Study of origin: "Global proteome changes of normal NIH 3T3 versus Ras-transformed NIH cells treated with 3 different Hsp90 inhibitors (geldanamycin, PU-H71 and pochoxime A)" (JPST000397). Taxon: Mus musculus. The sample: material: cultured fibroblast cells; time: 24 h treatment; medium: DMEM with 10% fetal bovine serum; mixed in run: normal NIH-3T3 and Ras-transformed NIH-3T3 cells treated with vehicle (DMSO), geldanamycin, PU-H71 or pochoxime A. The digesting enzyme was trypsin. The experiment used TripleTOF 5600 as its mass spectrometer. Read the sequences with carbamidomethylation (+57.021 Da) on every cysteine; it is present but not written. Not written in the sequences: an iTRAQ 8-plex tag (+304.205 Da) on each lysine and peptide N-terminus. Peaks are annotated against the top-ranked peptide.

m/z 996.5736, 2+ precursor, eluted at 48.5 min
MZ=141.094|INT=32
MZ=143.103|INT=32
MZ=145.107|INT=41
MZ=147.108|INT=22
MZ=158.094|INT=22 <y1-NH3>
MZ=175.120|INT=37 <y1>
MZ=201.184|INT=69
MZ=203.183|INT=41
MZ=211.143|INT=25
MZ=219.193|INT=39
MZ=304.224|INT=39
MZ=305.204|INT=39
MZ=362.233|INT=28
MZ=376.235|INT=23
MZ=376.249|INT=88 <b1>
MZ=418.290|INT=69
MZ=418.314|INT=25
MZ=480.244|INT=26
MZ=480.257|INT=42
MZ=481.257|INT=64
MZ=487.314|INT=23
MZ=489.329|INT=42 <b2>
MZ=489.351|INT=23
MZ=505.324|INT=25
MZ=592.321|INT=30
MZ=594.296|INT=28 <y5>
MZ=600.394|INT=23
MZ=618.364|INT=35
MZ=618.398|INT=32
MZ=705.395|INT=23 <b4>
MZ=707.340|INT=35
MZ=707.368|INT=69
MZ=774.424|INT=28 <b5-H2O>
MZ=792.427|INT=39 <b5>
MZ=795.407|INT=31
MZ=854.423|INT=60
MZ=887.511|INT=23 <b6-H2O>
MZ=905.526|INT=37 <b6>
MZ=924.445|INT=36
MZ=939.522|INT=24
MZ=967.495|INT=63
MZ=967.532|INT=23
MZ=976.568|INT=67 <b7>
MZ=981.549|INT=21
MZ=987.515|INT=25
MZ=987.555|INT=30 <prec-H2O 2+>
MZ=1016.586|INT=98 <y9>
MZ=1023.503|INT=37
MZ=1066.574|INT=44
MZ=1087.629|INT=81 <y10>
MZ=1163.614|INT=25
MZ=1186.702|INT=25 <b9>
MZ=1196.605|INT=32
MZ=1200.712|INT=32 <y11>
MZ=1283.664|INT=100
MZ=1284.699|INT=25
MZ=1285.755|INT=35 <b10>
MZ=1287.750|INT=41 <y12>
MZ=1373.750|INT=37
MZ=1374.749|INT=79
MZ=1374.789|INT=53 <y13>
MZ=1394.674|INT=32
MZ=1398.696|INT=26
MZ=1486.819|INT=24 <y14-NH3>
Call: ALESSIAPIVIFASNR
ID confidence: very strong
Molecular formula: C83[13C]7H150N23[15N]O26 | Explained intensity: 34% | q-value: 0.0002 | Protein: RuvB-like 1 (Ruvbl1, P60122) | Residues: 318-333 | Species: Mus musculus | Precursor neutral mass: 1991.133 Da